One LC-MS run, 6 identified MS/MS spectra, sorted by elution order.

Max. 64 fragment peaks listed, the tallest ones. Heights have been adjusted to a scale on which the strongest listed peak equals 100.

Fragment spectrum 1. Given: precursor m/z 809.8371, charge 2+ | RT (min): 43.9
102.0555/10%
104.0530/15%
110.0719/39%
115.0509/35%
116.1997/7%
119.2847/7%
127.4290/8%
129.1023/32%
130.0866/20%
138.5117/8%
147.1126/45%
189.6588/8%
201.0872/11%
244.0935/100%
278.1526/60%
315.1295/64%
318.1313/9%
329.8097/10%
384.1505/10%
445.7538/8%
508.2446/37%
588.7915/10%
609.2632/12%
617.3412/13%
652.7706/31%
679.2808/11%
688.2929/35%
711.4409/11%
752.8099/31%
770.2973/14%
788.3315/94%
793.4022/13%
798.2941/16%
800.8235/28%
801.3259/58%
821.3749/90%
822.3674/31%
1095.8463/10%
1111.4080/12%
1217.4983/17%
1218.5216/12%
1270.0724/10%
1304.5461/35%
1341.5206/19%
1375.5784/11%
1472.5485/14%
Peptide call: [Carbamyl]-AEASSGDHPTDTEMK
Estimated probability: 99%
Lower-ranked matches: none
Modifications: carbamylation on the N-terminus | Chemical formula: C63H99N19O29S | Error: +1.2 ppm | Neutral mass: 1617.660 Da
Assigned peaks:
102.0555/10% [imm E]
104.0530/15% [imm M]
110.0719/39% [imm H]
115.0509/35% [b1]
116.1997/7% [?]
119.2847/7% [?]
127.4290/8% [?]
129.1023/32% [y1-H2O]
130.0866/20% [y1-NH3]
138.5117/8% [?]
147.1126/45% [y1]
189.6588/8% [?]
201.0872/11% [internal EA]
244.0935/100% [b2]
278.1526/60% [y2]
315.1295/64% [b3]
318.1313/9% [internal TDT]
329.8097/10% [?]
384.1505/10% [b4-H2O]
445.7538/8% [?]
508.2446/37% [y4]
588.7915/10% [?]
609.2632/12% [y11++]
617.3412/13% [?]
652.7706/31% [y12++]
679.2808/11% [y13-H2O++]
688.2929/35% [y13++]
711.4409/11% [?]
752.8099/31% [y14++]
770.2973/14% [?]
788.3315/94% [?]
793.4022/13% [?]
798.2941/16% [b8]
800.8235/28% [p-H2O++]
801.3259/58% [p-NH3++]
821.3749/90% [y7]
822.3674/31% [?]
1095.8463/10% [?]
1111.4080/12% [b11]
1217.4983/17% [y11]
1218.5216/12% [?]
1270.0724/10% [?]
1304.5461/35% [y12]
1341.5206/19% [b13]
1375.5784/11% [y13]
1472.5485/14% [b14]

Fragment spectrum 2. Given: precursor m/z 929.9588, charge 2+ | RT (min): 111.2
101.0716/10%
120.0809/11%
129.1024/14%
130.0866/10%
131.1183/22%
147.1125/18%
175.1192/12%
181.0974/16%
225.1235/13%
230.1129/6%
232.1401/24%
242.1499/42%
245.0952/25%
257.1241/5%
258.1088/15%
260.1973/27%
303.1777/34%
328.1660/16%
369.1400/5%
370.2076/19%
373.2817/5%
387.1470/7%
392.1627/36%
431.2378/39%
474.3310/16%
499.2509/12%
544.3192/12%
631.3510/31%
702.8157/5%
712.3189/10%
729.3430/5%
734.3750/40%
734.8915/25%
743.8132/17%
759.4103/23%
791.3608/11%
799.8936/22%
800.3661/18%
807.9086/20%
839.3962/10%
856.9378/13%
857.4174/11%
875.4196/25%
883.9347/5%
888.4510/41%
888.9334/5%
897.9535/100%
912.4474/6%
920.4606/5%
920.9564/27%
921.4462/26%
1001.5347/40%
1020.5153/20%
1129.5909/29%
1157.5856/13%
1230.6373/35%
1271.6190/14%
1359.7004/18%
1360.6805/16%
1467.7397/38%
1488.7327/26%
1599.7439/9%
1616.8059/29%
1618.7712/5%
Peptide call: LQQEETQLEQSIQAGR isolated at M+1
Estimated probability: 90%
Lower-ranked matches: none
Modifications: none | Chemical formula: C76H128N24O30 | Neutral mass: 1857.903 Da (M+1 peak)
Assigned peaks:
101.0716/10% [imm Q]
120.0809/11% [?]
129.1024/14% [?]
130.0866/10% [?]
131.1183/22% [?]
147.1125/18% [?]
175.1192/12% [y1]
181.0974/16% [?]
225.1235/13% [b2-NH3]
230.1129/6% [internal TQ]
232.1401/24% [y2]
242.1499/42% [b2]
245.0952/25% [?]
257.1241/5% [internal QQ]
258.1088/15% [internal QE]
260.1973/27% [?]
303.1777/34% [y3]
328.1660/16% [?]
369.1400/5% [?]
370.2076/19% [b3]
373.2817/5% [?]
387.1470/7% [?]
392.1627/36% [?]
431.2378/39% [y4]
474.3310/16% [?]
499.2509/12% [b4]
544.3192/12% [y5]
631.3510/31% [y6]
702.8157/5% [?]
712.3189/10% [b6-NH3]
729.3430/5% [b6]
734.3750/40% [?]
734.8915/25% [?]
743.8132/17% [?]
759.4103/23% [y7]
791.3608/11% [?]
799.8936/22% [y14-H2O++]
800.3661/18% [?]
807.9086/20% [?]
839.3962/10% [b7-H2O]
856.9378/13% [?]
857.4174/11% [?]
875.4196/25% [?]
883.9347/5% [?]
888.4510/41% [y8]
888.9334/5% [?]
897.9535/100% [?]
912.4474/6% [?]
920.4606/5% [p-H2O++]
920.9564/27% [p-NH3++]
921.4462/26% [?]
1001.5347/40% [y9]
1020.5153/20% [?]
1129.5909/29% [y10]
1157.5856/13% [?]
1230.6373/35% [y11]
1271.6190/14% [?]
1359.7004/18% [y12]
1360.6805/16% [?]
1467.7397/38% [?]
1488.7327/26% [y13]
1599.7439/9% [y14-NH3]
1616.8059/29% [y14]
1618.7712/5% [?]

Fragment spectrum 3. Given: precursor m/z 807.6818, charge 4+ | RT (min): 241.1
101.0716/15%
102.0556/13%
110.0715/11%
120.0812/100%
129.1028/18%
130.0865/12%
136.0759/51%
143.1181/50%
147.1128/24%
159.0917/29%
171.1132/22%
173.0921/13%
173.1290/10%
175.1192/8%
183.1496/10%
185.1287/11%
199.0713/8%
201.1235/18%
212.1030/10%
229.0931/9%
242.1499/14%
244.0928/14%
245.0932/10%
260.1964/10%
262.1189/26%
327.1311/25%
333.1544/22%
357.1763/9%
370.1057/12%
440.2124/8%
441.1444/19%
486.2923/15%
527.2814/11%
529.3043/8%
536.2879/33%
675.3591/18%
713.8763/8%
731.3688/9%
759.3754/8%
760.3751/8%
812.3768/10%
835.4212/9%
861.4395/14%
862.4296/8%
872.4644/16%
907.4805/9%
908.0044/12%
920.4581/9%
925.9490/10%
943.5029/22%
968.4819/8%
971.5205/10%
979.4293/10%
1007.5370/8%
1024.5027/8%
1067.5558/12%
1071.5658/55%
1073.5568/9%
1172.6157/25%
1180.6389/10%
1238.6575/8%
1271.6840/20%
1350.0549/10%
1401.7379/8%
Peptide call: FNAVAAAHSVVLGYLQDTVVTPLTQQEDIK
Estimated probability: 90%
Lower-ranked matches: none
Modifications: none | Chemical formula: C145H231N37O46 | Error: +3.3 ppm | Neutral mass: 3226.698 Da
Assigned peaks:
101.0716/15% [imm Q]
102.0556/13% [imm E]
110.0715/11% [imm H]
120.0812/100% [imm F]
129.1028/18% [y1-H2O]
130.0865/12% [y1-NH3]
136.0759/51% [imm Y]
143.1181/50% [internal AV-CO]
147.1128/24% [y1]
159.0917/29% [?]
171.1132/22% [internal AV]
173.0921/13% [?]
173.1290/10% [internal TV-CO]
175.1192/8% [?]
183.1496/10% [?]
185.1287/11% [?]
199.0713/8% [?]
201.1235/18% [internal TV]
212.1030/10% [?]
229.0931/9% [?]
242.1499/14% [internal LQ]
244.0928/14% [internal QD]
245.0932/10% [b2-NH3]
260.1964/10% [y2]
262.1189/26% [b2]
327.1311/25% [?]
333.1544/22% [b3]
357.1763/9% [internal LQD]
370.1057/12% [?]
440.2124/8% [?]
441.1444/19% [?]
486.2923/15% [?]
527.2814/11% [y9-H2O++]
529.3043/8% [?]
536.2879/33% [y9++]
675.3591/18% [?]
713.8763/8% [?]
731.3688/9% [?]
759.3754/8% [?]
760.3751/8% [y6]
812.3768/10% [?]
835.4212/9% [?]
861.4395/14% [y7]
862.4296/8% [?]
872.4644/16% [?]
907.4805/9% [?]
908.0044/12% [?]
920.4581/9% [b18-H2O++]
925.9490/10% [?]
943.5029/22% [?]
968.4819/8% [b10]
971.5205/10% [?]
979.4293/10% [?]
1007.5370/8% [?]
1024.5027/8% [?]
1067.5558/12% [b11]
1071.5658/55% [y9]
1073.5568/9% [?]
1172.6157/25% [y10]
1180.6389/10% [b12]
1238.6575/8% [?]
1271.6840/20% [y11]
1350.0549/10% [?]
1401.7379/8% [?]

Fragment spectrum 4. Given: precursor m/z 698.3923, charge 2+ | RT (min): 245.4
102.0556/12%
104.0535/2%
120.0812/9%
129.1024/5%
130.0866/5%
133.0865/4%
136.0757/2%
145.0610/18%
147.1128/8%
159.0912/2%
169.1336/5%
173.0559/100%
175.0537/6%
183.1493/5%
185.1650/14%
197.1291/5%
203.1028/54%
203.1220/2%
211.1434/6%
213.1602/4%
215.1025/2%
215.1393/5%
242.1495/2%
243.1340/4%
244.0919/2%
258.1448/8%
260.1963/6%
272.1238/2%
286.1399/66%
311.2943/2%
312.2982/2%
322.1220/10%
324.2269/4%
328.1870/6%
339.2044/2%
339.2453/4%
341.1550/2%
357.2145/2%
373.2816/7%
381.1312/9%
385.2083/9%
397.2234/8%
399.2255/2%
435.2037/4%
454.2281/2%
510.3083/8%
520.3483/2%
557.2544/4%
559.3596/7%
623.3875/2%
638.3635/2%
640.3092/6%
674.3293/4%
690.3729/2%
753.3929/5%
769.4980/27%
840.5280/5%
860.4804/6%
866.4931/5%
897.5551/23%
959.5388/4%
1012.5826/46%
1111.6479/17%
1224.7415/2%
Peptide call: [Acetyl]-ELVDGAPLWLLK
Estimated probability: 90%
Lower-ranked matches: none
Modifications: acetylation on the N-terminus | Chemical formula: C67H106N14O18 | Error: -7.8 ppm | Neutral mass: 1394.770 Da
Assigned peaks:
102.0556/12% [imm E]
104.0535/2% [?]
120.0812/9% [?]
129.1024/5% [y1-H2O]
130.0866/5% [y1-NH3]
133.0865/4% [?]
136.0757/2% [?]
145.0610/18% [?]
147.1128/8% [y1]
159.0912/2% [imm W]
169.1336/5% [?]
173.0559/100% [?]
175.0537/6% [?]
183.1493/5% [?]
185.1650/14% [?]
197.1291/5% [?]
203.1028/54% [?]
203.1220/2% [?]
211.1434/6% [?]
213.1602/4% [?]
215.1025/2% [?]
215.1393/5% [?]
242.1495/2% [?]
243.1340/4% [?]
244.0919/2% [internal DGA]
258.1448/8% [?]
260.1963/6% [y2]
272.1238/2% [internal VDG]
286.1399/66% [?]
311.2943/2% [?]
312.2982/2% [?]
322.1220/10% [?]
324.2269/4% [?]
328.1870/6% [internal LVD]
339.2044/2% [internal GAPL]
339.2453/4% [?]
341.1550/2% [?]
357.2145/2% [?]
373.2816/7% [y3]
381.1312/9% [?]
385.2083/9% [internal LVDG]
397.2234/8% [internal PLW]
399.2255/2% [?]
435.2037/4% [?]
454.2281/2% [?]
510.3083/8% [internal PLWL]
520.3483/2% [?]
557.2544/4% [?]
559.3596/7% [y4]
623.3875/2% [internal PLWLL]
638.3635/2% [?]
640.3092/6% [?]
674.3293/4% [?]
690.3729/2% [?]
753.3929/5% [?]
769.4980/27% [y6]
840.5280/5% [y7]
860.4804/6% [?]
866.4931/5% [?]
897.5551/23% [y8]
959.5388/4% [?]
1012.5826/46% [y9]
1111.6479/17% [y10]
1224.7415/2% [y11]

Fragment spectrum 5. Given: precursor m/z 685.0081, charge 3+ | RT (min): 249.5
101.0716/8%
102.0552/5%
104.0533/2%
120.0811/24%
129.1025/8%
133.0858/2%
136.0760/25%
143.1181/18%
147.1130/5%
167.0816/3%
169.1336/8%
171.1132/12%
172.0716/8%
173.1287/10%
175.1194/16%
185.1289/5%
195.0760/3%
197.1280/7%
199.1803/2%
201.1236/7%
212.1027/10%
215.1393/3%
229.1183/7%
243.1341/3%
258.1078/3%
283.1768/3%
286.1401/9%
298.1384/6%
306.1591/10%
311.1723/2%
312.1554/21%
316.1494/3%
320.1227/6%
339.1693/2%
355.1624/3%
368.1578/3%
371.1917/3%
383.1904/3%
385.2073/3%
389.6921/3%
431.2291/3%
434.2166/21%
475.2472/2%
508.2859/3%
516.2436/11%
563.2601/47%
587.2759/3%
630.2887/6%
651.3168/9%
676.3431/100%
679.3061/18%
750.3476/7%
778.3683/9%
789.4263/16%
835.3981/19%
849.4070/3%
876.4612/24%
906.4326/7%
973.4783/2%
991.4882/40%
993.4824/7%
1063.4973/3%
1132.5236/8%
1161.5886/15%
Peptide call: [Carbamyl]-APVDFGYVGIDSILEQMR
Estimated probability: 99%
Lower-ranked matches: none
Modifications: carbamylation on the N-terminus | Chemical formula: C91H141N23O29S | Error: +1.9 ppm | Neutral mass: 2052.002 Da
Assigned peaks:
101.0716/8% [imm Q]
102.0552/5% [imm E]
104.0533/2% [imm M]
120.0811/24% [imm F]
129.1025/8% [?]
133.0858/2% [?]
136.0760/25% [imm Y]
143.1181/18% [internal GI-CO]
147.1130/5% [?]
167.0816/3% [?]
169.1336/8% [internal PV-CO]
171.1132/12% [internal GI]
172.0716/8% [?]
173.1287/10% [internal SI-CO]
175.1194/16% [y1]
185.1289/5% [?]
195.0760/3% [?]
197.1280/7% [internal PV]
199.1803/2% [?]
201.1236/7% [internal SI]
212.1027/10% [b2]
215.1393/3% [internal LE-CO]
229.1183/7% [internal ID]
243.1341/3% [internal LE]
258.1078/3% [internal EQ]
283.1768/3% [a3]
286.1401/9% [internal GID]
298.1384/6% [internal IDS-H2O]
306.1591/10% [y2]
311.1723/2% [b3]
312.1554/21% [internal PVD]
316.1494/3% [internal IDS]
320.1227/6% [internal DFG]
339.1693/2% [?]
355.1624/3% [?]
368.1578/3% [internal FGY]
371.1917/3% [internal LEQ]
383.1904/3% [?]
385.2073/3% [internal VGID]
389.6921/3% [?]
431.2291/3% [?]
434.2166/21% [y3]
475.2472/2% [?]
508.2859/3% [?]
516.2436/11% [internal PVDFG]
563.2601/47% [y4]
587.2759/3% [?]
630.2887/6% [b6]
651.3168/9% [?]
676.3431/100% [y5]
679.3061/18% [internal PVDFGY]
750.3476/7% [?]
778.3683/9% [?]
789.4263/16% [y6]
835.3981/19% [?]
849.4070/3% [?]
876.4612/24% [y7]
906.4326/7% [?]
973.4783/2% [y8-H2O]
991.4882/40% [y8]
993.4824/7% [?]
1063.4973/3% [?]
1132.5236/8% [?]
1161.5886/15% [y10]

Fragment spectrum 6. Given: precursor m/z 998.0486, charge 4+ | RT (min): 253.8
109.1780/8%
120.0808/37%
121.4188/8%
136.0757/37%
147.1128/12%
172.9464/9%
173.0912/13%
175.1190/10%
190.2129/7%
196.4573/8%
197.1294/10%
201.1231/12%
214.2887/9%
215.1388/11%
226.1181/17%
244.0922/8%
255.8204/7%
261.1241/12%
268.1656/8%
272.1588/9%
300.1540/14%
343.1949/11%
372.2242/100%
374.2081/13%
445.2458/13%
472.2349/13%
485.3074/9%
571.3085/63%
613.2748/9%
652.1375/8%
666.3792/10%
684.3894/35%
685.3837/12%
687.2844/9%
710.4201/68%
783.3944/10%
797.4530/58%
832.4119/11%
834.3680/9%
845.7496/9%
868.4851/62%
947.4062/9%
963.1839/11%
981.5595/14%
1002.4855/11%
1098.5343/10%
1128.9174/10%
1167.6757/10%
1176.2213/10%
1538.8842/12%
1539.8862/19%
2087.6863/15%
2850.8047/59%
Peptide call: TAVAEVLPEAESVLATVQQVGADTAPYLALLASPGALPQK
Estimated probability: 90%
Lower-ranked matches: none
Modifications: none | Chemical formula: C179H294N44O58 | Error: +6.1 ppm | Neutral mass: 3988.165 Da
Assigned peaks:
109.1780/8% [?]
120.0808/37% [?]
121.4188/8% [?]
136.0757/37% [imm Y]
147.1128/12% [y1]
172.9464/9% [?]
173.0912/13% [b2]
175.1190/10% [?]
190.2129/7% [?]
196.4573/8% [?]
197.1294/10% [?]
201.1231/12% [internal TV]
214.2887/9% [?]
215.1388/11% [?]
226.1181/17% [internal PQ]
244.0922/8% [internal GAD]
255.8204/7% [?]
261.1241/12% [internal PY]
268.1656/8% [?]
272.1588/9% [b3]
300.1540/14% [internal VAE]
343.1949/11% [b4]
372.2242/100% [y3]
374.2081/13% [internal PYL]
445.2458/13% [internal APYL]
472.2349/13% [b5]
485.3074/9% [y4]
571.3085/63% [b6]
613.2748/9% [?]
652.1375/8% [?]
666.3792/10% [b7-H2O]
684.3894/35% [b7]
685.3837/12% [?]
687.2844/9% [?]
710.4201/68% [y7]
783.3944/10% [?]
797.4530/58% [y8]
832.4119/11% [?]
834.3680/9% [?]
845.7496/9% [?]
868.4851/62% [y9]
947.4062/9% [?]
963.1839/11% [?]
981.5595/14% [y10]
1002.4855/11% [?]
1098.5343/10% [?]
1128.9174/10% [?]
1167.6757/10% [?]
1176.2213/10% [?]
1538.8842/12% [y15]
1539.8862/19% [y15 isotope]
2087.6863/15% [?]
2850.8047/59% [?]

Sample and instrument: organism=Homo sapiens. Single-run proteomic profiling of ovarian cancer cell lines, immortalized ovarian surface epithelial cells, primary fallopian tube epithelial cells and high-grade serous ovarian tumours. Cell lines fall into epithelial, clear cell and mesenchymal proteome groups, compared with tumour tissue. Sample details: material: cell line; strain: TOV112DR. The proteins underwent trypsin digestion. Note that fragmentation was by HCD.